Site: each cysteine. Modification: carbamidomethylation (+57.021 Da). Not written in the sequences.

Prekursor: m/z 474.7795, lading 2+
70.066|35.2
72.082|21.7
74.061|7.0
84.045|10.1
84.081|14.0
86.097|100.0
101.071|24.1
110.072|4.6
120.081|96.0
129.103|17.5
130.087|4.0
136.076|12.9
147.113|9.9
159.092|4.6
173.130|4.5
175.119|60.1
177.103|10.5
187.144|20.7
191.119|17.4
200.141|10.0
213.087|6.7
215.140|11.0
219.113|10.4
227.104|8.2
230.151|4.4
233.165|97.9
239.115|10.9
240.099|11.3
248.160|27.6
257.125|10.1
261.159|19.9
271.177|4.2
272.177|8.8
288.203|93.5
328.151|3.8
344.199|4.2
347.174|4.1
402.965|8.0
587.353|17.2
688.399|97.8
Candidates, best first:
1) FITIADLR [0.95]
PTMs: none; Chemical formula: C44H73N11O12; Calculated monoisotopic mass: 947.5440 Da; Precursor mass error: +0.5 ppm; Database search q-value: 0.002; Observed mass: 947.544 Da; Residues whose order the peaks leave open: F1-I2, I4-D6
Labelled peaks: L/I immonium (86.097) | a(2) (233.165) | y(6) (688.399) | F immonium (120.081) | y(2) (288.203) | y(1) (175.119) | int. IT-CO (187.144) | b(2) (261.159) | y(5) (587.353) | int. IT (215.140) | T immonium (74.061) | y(2)-NH3 (271.177) | b(3)-H2O (344.199)

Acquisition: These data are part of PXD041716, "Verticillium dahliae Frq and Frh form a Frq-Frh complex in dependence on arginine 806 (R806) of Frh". Origin (species): Verticillium dahliae JR2. Protease: trypsin. The mass spectrometer was Q Exactive HF. These are deconvoluted peaks, so an ion of higher charge, the precursor included, can appear at its 1+ m/z.